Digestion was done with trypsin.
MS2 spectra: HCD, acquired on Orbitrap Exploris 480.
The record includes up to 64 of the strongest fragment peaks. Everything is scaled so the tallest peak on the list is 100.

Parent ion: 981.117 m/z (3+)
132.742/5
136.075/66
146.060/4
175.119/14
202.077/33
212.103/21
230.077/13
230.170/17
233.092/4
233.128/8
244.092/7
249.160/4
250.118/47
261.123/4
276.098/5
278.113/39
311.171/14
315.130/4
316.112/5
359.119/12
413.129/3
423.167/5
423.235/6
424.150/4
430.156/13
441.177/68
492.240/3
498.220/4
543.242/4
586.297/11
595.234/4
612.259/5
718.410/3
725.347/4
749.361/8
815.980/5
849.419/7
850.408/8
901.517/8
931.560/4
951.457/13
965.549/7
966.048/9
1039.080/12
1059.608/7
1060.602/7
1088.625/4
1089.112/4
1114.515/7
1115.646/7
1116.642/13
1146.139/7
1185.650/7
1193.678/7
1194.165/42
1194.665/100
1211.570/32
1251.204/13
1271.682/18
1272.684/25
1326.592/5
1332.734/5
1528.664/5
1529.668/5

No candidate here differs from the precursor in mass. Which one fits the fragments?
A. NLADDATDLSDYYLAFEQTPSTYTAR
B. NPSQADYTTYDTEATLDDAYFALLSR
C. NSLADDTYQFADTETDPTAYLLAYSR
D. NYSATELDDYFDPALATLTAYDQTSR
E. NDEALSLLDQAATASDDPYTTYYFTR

Answer: E

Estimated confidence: high, 99%
Peaks accounted for: immonium Y (136.075); y1 (175.119); b2 (230.077); internal DQA (315.130); internal DEA (316.112); b3 (359.119); b4-NH3 (413.129); y3 (423.235); b4 (430.156); b5 (543.242); y4 (586.297); b6-H2O (612.259); b7-H2O (725.347); y5 (749.361); y6 (850.408); y7 (951.457); y8 (1114.515); y9 (1211.570); y10 (1326.592); y12 (1528.664); y12 isotope (1529.668)